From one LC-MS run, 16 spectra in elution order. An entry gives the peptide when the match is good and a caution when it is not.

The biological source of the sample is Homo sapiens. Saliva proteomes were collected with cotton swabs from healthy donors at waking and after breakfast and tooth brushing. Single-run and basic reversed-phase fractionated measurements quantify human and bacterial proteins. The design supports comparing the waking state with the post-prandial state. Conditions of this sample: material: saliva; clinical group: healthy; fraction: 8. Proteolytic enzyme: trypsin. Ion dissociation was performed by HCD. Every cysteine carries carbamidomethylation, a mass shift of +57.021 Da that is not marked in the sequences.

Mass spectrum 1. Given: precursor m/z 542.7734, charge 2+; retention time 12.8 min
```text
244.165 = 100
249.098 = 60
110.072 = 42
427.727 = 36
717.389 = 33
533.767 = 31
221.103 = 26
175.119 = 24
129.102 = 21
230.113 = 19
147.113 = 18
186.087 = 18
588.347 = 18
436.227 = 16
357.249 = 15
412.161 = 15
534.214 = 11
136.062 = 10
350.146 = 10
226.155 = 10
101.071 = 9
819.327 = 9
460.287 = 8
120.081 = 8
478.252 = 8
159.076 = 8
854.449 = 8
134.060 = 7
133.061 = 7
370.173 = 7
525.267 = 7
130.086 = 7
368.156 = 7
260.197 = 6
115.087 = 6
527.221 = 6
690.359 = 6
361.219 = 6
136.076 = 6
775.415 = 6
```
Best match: ETHQ[Deamidated]QVVSR - firm
Neutral mass: 1083.532 Da
Peak identities: 101.071 Q immonium | 110.072 H immonium | 175.119 y1 | 350.146 b3-H2O | 361.219 y3 | 368.156 b3 | 427.727 y7(2+) | 460.287 y4 | 478.252 y8(2+) | 533.767 p-H2O(2+) | 588.347 y5 | 717.389 y6 | 854.449 y7

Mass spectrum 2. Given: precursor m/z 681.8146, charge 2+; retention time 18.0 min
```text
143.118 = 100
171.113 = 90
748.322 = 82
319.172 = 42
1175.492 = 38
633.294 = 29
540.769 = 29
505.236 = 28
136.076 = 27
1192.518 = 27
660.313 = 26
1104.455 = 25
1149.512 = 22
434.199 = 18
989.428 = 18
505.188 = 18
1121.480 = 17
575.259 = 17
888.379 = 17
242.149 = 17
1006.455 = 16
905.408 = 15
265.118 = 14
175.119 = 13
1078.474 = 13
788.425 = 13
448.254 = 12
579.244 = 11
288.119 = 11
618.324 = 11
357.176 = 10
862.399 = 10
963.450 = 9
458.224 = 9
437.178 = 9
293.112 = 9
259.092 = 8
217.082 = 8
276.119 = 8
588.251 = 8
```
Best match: AVADTR[Deamidated]DQADGSR - firm
Neutral mass: 1361.615 Da
Peak identities: 143.118 a2 | 171.113 b2 | 175.119 y1 | 217.082 internal DT | 242.149 b3 | 288.119 internal ADT | 319.172 y3 | 357.176 b4 | 434.199 y4 | 458.224 b5 | 505.236 y5 | 588.251 y11-NH3(2+) | 633.294 y6 | 748.322 y7 | 888.379 y8-NH3 | 905.408 y8 | 989.428 y9-NH3 | 1006.455 y9 | 1104.455 y10-NH3 | 1121.480 y10 | 1175.492 y11-NH3 | 1192.518 y11

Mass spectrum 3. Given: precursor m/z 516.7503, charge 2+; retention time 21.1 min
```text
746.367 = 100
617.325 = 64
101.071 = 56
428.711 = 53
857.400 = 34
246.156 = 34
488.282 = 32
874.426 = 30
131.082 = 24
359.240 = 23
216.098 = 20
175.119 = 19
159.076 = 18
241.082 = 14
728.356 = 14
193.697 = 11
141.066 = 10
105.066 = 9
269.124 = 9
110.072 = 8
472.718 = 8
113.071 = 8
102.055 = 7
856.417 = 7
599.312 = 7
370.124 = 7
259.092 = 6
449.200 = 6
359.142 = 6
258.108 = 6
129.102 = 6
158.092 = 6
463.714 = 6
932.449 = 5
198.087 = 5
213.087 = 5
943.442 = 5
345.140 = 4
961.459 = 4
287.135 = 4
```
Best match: ASQEEQ[Deamidated]IAR - firm
Neutral mass: 1031.486 Da
Peak identities: 101.071 Q immonium | 102.055 E immonium | 131.082 a2 | 141.066 b2-H2O | 158.092 y1-NH3 | 159.076 b2 | 175.119 y1 | 198.087 internal SQ-H2O | 216.098 internal SQ | 241.082 internal EE-H2O | 246.156 y2 | 258.108 internal QE | 259.092 internal EE | 269.124 b3-H2O | 287.135 b3 | 345.140 internal SQE | 359.240 y3 | 428.711 y7-H2O(2+) | 472.718 y8-NH3(2+) | 488.282 y4 | 599.312 y5-H2O | 617.325 y5 | 728.356 y6-H2O | 746.367 y6 | 856.417 y7-H2O | 857.400 y7-NH3 | 874.426 y7 | 943.442 y8-H2O | 961.459 y8

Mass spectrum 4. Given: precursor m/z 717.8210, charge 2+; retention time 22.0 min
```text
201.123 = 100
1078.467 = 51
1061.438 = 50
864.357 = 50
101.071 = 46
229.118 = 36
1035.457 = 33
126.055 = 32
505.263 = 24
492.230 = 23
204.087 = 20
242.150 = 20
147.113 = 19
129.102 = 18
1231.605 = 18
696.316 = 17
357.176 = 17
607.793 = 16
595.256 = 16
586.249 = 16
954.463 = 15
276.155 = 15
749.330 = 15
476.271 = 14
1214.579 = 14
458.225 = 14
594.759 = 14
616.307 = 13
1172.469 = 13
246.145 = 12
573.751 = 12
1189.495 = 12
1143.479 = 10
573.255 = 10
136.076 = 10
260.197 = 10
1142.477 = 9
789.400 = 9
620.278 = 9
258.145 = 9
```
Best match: DLQGR[Deamidated]DEQSEEK - firm
Neutral mass: 1433.627 Da
Peak identities: 101.071 Q immonium | 129.102 y1-H2O | 147.113 y1 | 201.123 a2 | 229.118 b2 | 242.150 internal LQ | 258.145 y2-H2O | 276.155 y2 | 357.176 b3 | 492.230 y4 | 594.759 y10-H2O(2+) | 595.256 y10-NH3(2+) | 749.330 y6 | 864.357 y7 | 1061.438 y9-NH3 | 1078.467 y9 | 1189.495 y10-NH3

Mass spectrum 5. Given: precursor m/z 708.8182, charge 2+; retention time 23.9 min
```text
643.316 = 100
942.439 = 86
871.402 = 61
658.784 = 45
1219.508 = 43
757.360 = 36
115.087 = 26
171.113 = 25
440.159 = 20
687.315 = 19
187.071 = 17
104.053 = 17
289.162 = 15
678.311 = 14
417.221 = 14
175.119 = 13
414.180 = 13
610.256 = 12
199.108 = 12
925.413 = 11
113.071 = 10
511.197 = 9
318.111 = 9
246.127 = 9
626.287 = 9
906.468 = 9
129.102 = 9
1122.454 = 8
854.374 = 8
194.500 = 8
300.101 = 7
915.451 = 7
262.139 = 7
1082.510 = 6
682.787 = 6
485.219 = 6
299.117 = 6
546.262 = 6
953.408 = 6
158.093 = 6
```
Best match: EGMR[Deamidated]ANNPEQNR - firm
Neutral mass: 1415.622 Da
Peak identities: 104.053 M immonium | 158.093 y1-NH3 | 175.119 y1 | 187.071 b2 | 289.162 y2 | 300.101 b3-H2O | 318.111 b3 | 417.221 y3 | 546.262 y4 | 626.287 y5-NH3 | 643.316 y5 | 757.360 y6 | 854.374 y7-NH3 | 871.402 y7 | 925.413 y8-NH3 | 942.439 y8

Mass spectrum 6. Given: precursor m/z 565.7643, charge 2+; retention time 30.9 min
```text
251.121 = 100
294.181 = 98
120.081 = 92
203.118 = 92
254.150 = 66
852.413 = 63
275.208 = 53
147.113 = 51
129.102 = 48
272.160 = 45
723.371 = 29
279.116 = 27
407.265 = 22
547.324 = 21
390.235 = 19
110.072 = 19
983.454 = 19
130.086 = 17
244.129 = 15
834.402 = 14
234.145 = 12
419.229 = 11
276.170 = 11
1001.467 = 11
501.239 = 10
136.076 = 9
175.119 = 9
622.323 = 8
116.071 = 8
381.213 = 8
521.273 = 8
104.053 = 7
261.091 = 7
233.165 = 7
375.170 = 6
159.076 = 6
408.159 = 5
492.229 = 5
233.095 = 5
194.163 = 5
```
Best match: FMETTMN[Deamidated]KK - firm
Neutral mass: 1129.514 Da
Peak identities: 104.053 M immonium | 120.081 F immonium | 129.102 y1-H2O | 130.086 y1-NH3 | 147.113 y1 | 233.095 internal TM | 244.129 internal N[Deamidated]K | 251.121 a2 | 261.091 internal ME | 275.208 y2 | 279.116 b2 | 375.170 internal MN[Deamidated]K | 390.235 y3 | 408.159 b3 | 492.229 y8(2+) | 521.273 y4 | 622.323 y5 | 723.371 y6 | 834.402 y7-H2O | 852.413 y7 | 983.454 y8

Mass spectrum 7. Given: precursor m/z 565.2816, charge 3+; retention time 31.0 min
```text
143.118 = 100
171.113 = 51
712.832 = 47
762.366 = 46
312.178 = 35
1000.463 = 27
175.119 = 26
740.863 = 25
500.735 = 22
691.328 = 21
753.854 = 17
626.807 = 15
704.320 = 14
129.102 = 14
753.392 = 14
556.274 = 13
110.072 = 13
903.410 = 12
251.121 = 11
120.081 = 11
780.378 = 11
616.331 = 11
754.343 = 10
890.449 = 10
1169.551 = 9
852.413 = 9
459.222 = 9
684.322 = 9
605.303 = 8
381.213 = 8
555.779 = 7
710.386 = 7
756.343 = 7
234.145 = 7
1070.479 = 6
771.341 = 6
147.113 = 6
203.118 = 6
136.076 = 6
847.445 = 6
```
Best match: AVVGDAQYHHFR[Deamidated]HR - good; or AVVGDAQ[Deamidated]YHHFRHR - speculative
Neutral mass: 1692.823 Da
Peak identities for the leading candidate: 110.072 H immonium | 120.081 F immonium | 136.076 Y immonium | 143.118 a2 | 171.113 b2 | 175.119 y1 | 312.178 y2 | 616.331 y4 | 626.807 y9(2+) | 684.322 y10(2+) | 704.320 y11-NH3(2+) | 712.832 y11(2+) | 753.392 y5 | 753.854 y12-NH3(2+) | 762.366 y12(2+) | 890.449 y6

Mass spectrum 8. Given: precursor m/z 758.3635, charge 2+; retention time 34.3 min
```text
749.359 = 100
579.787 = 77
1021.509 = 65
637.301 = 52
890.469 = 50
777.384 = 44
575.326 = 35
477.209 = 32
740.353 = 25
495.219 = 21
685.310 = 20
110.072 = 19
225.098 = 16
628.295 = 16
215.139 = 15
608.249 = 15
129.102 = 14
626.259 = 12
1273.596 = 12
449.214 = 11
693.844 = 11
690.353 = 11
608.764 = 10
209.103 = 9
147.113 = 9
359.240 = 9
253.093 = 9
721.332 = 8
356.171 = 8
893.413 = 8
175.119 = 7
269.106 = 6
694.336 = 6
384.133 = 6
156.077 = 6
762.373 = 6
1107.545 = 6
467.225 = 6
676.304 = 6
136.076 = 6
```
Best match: ELN[Deamidated]HMLSDTGNRK - firm
Neutral mass: 1514.712 Da
Peak identities: 110.072 H immonium | 129.102 y1-H2O | 147.113 y1 | 215.139 a2 | 225.098 internal N[Deamidated]H-CO | 253.093 internal N[Deamidated]H | 269.106 internal HM | 384.133 internal N[Deamidated]HM | 467.225 a4 | 477.209 b4-H2O | 495.219 b4 | 575.326 y5 | 579.787 y10(2+) | 608.249 b5-H2O | 626.259 b5 | 628.295 y11-H2O(2+) | 637.301 y11(2+) | 676.304 b12-H2O(2+) | 685.310 b12(2+) | 690.353 y6 | 693.844 y12(2+) | 721.332 b6-H2O | 749.359 p-H2O(2+) | 777.384 y7 | 890.469 y8 | 1021.509 y9 | 1273.596 y11

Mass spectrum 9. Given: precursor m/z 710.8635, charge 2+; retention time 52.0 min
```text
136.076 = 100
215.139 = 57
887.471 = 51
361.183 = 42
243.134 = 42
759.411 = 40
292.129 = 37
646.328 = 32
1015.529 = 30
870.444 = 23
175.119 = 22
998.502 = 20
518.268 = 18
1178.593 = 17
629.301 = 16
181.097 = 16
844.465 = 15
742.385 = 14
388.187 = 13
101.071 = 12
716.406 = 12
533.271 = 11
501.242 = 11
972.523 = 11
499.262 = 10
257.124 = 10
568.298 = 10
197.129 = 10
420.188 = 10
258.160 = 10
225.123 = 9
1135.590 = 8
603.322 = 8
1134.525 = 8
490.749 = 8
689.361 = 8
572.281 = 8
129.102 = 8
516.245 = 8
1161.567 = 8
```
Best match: ELYQQLQR[Deamidated]GER - firm
Neutral mass: 1419.712 Da
Peak identities: 101.071 Q immonium | 136.076 Y immonium | 175.119 y1 | 215.139 a2 | 225.123 b2-H2O | 243.134 b2 | 257.124 internal QQ | 292.129 internal YQ | 361.183 y3 | 388.187 b3-H2O | 420.188 internal YQQ | 499.262 y8-H2O(2+) | 501.242 y4-NH3 | 516.245 b4-H2O | 518.268 y4 | 533.271 internal LYQQ | 629.301 y5-NH3 | 646.328 y5 | 742.385 y6-NH3 | 759.411 y6 | 870.444 y7-NH3 | 887.471 y7 | 998.502 y8-NH3 | 1015.529 y8 | 1161.567 y9-NH3 | 1178.593 y9

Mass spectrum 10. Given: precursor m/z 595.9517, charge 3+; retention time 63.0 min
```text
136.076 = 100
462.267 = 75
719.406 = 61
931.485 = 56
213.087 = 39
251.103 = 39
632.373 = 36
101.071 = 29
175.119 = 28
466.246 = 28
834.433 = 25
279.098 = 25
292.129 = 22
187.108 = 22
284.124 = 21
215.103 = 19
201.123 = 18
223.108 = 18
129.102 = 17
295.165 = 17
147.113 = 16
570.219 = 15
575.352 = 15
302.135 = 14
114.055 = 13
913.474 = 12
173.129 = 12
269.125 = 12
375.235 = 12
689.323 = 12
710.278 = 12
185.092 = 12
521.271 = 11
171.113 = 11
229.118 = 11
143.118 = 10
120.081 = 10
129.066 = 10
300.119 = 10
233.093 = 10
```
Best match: YDYQ[Deamidated]RQPDSGISSIR - tentative; or YDYQR[Deamidated]QPDSGISSIR - speculative; or YDYQRQ[Deamidated]PDSGISSIR - speculative
Neutral mass: 1784.833 Da
Peak identities for the leading candidate: 101.071 Q immonium | 136.076 Y immonium | 143.118 internal GI-CO | 171.113 internal GI | 173.129 internal IS-CO | 175.119 y1 | 185.092 internal PD-CO | 201.123 internal IS | 213.087 internal PD | 251.103 a2 | 279.098 b2 | 300.119 internal PDS | 375.235 y3 | 462.267 y4 | 466.246 y9(2+) | 521.271 y10-H2O(2+) | 575.352 y5 | 632.373 y6 | 710.278 b5-NH3 | 719.406 y7 | 834.433 y8 | 913.474 y9-H2O | 931.485 y9

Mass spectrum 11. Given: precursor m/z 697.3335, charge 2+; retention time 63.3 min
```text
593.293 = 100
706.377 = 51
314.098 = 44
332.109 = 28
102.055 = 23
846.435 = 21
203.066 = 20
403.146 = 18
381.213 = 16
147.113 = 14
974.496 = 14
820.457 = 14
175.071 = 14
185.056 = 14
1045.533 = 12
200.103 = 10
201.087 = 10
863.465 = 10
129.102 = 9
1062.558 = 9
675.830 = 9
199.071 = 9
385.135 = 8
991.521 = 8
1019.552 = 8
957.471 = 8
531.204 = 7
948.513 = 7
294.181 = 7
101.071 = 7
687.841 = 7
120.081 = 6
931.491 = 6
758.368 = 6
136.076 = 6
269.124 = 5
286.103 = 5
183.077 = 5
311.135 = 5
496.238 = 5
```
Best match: DSEAQR[Deamidated]LPDSFK - firm
Neutral mass: 1392.652 Da
Peak identities: 101.071 Q immonium | 102.055 E immonium | 120.081 F immonium | 129.102 y1-H2O | 147.113 y1 | 175.071 a2 | 183.077 internal EA-H2O | 185.056 b2-H2O | 200.103 internal AQ | 201.087 internal EA | 203.066 b2 | 294.181 y2 | 314.098 b3-H2O | 332.109 b3 | 381.213 y3 | 385.135 b4-H2O | 403.146 b4 | 496.238 y4 | 531.204 b5 | 593.293 y5 | 706.377 y6 | 846.435 y7-NH3 | 863.465 y7 | 974.496 y8-NH3 | 991.521 y8 | 1045.533 y9-NH3 | 1062.558 y9

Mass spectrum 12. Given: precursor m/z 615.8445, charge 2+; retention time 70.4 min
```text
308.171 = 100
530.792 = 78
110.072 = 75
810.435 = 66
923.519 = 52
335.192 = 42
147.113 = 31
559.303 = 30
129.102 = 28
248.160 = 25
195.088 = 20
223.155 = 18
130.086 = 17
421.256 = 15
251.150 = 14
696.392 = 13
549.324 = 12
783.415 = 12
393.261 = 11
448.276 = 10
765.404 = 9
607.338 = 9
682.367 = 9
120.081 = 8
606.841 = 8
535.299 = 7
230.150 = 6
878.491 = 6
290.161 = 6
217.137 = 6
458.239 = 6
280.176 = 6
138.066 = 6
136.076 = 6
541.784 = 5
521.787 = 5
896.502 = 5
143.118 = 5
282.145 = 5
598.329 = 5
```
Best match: LGHINFTISTK - firm
Neutral mass: 1229.674 Da
Peak identities: 110.072 H immonium | 120.081 F immonium | 129.102 y1-H2O | 130.086 y1-NH3 | 143.118 a2 | 147.113 y1 | 195.088 internal GH | 223.155 internal HI-CO | 230.150 y2-H2O | 248.160 y2 | 251.150 internal HI | 280.176 a3 | 290.161 b3-H2O | 308.171 b3 | 335.192 y3 | 393.261 a4 | 421.256 b4 | 448.276 y4 | 521.787 y9-H2O(2+) | 530.792 y9(2+) | 535.299 b5 | 549.324 y5 | 559.303 y10(2+) | 606.841 p-H2O(2+) | 607.338 p-NH3(2+) | 682.367 b6 | 696.392 y6 | 765.404 b7-H2O | 783.415 b7 | 810.435 y7 | 878.491 b8-H2O | 896.502 b8 | 923.519 y8

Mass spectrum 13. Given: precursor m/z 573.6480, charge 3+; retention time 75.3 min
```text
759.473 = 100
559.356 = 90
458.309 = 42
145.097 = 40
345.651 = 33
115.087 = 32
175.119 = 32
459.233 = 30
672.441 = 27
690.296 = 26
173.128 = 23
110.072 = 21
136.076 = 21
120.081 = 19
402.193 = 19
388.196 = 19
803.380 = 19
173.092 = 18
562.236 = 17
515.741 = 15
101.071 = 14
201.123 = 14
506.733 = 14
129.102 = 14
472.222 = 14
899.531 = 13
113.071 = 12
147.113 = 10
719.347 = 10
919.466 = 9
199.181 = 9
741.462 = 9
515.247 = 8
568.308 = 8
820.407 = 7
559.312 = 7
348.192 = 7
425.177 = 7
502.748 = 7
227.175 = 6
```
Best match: TADHHQLR[Deamidated]SLTGLIR - firm
Neutral mass: 1717.922 Da
Peak identities: 101.071 Q immonium | 110.072 H immonium | 145.097 a2 | 173.092 b2 | 173.128 internal SL-CO | 175.119 y1 | 199.181 internal LI-CO | 201.123 internal SL | 227.175 internal LI | 345.651 b6(2+) | 402.193 b7(2+) | 425.177 b4 | 458.309 y4 | 472.222 b8-NH3(2+) | 515.247 b9-H2O(2+) | 515.741 b9-NH3(2+) | 559.356 y5 | 562.236 b5 | 672.441 y6 | 690.296 b6 | 741.462 y7-H2O | 759.473 y7 | 803.380 b7 | 899.531 y8-NH3

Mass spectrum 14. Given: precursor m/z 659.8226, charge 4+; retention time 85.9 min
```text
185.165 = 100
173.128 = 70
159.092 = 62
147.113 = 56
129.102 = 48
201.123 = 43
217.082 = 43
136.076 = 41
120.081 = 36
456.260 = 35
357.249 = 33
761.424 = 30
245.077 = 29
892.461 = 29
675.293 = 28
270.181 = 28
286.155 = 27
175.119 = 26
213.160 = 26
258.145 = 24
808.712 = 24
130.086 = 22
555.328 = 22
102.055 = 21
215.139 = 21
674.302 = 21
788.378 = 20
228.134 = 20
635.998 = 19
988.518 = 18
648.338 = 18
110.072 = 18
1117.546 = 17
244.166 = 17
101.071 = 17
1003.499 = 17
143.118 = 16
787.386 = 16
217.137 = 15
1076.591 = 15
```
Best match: VIETN[Deamidated]RENDKQETWMLMELQK - speculative; or VIETNREN[Deamidated]DKQETWMLMELQK - speculative; or VIETNRENDKQ[Deamidated]ETWMLMELQK - speculative
Neutral mass: 2635.261 Da
Peak identities for the leading candidate: 101.071 Q immonium | 102.055 E immonium | 129.102 y1-H2O | 130.086 y1-NH3 | 147.113 y1 | 159.092 W immonium | 185.165 a2 | 213.160 b2 | 258.145 y2-NH3 | 648.338 y5 | 761.424 y6 | 808.712 y19(3+) | 892.461 y7

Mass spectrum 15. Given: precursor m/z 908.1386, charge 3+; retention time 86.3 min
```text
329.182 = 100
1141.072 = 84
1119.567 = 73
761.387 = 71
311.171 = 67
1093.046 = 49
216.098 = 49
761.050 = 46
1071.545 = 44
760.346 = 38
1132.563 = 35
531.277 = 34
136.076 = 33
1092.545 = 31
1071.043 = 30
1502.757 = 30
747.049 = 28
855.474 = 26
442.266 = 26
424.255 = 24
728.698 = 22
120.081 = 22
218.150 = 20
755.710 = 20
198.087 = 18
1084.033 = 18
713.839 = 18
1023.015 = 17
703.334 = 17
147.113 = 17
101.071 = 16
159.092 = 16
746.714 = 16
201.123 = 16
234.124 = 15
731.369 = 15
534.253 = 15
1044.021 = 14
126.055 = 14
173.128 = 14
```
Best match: QSILPPPQGPAPIPFQ[Deamidated]HRGGDSPEAK - good
Neutral mass: 2721.394 Da
Peak identities: 101.071 a1 | 120.081 F immonium | 147.113 y1 | 198.087 b2-H2O | 201.123 y2-NH3 | 216.098 b2 | 218.150 y2 | 311.171 b3-H2O | 329.182 b3 | 424.255 b4-H2O | 442.266 b4 | 531.277 y5 | 713.839 y13(2+) | 760.346 y8 | 1044.021 y20(2+) | 1084.033 y21-NH3(2+) | 1092.545 y21(2+) | 1093.046 y21(2+) isotope | 1132.563 y22-NH3(2+) | 1141.072 y22(2+)

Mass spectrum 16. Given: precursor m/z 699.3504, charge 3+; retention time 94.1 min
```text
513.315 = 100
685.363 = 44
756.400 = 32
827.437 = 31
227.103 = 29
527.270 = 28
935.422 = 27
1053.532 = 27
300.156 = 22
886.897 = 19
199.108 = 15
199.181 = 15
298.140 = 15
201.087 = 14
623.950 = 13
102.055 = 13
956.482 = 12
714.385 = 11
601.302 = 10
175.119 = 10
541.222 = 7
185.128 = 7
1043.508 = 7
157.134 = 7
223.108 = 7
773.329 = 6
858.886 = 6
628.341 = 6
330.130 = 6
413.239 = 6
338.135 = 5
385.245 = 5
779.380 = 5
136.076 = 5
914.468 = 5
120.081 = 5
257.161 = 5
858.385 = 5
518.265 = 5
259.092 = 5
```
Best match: LADLMGLAEEPEAAGDPQLR - firm
Neutral mass: 2095.029 Da
Peak identities: 102.055 E immonium | 157.134 a2 | 175.119 y1 | 185.128 b2 | 199.108 internal EP-CO | 201.087 internal AE | 227.103 internal EP | 257.161 y4(2+) | 259.092 internal EE | 298.140 internal PEA | 300.156 b3 | 330.130 internal AEE | 385.245 a4 | 413.239 b4 | 513.315 y4 | 518.265 y10-H2O(2+) | 527.270 y10(2+) | 541.222 internal PEAAGD | 601.302 b6 | 628.341 y5 | 685.363 y6 | 714.385 b7 | 756.400 y7 | 827.437 y8 | 914.468 b9 | 956.482 y9 | 1043.508 b10 | 1053.532 y10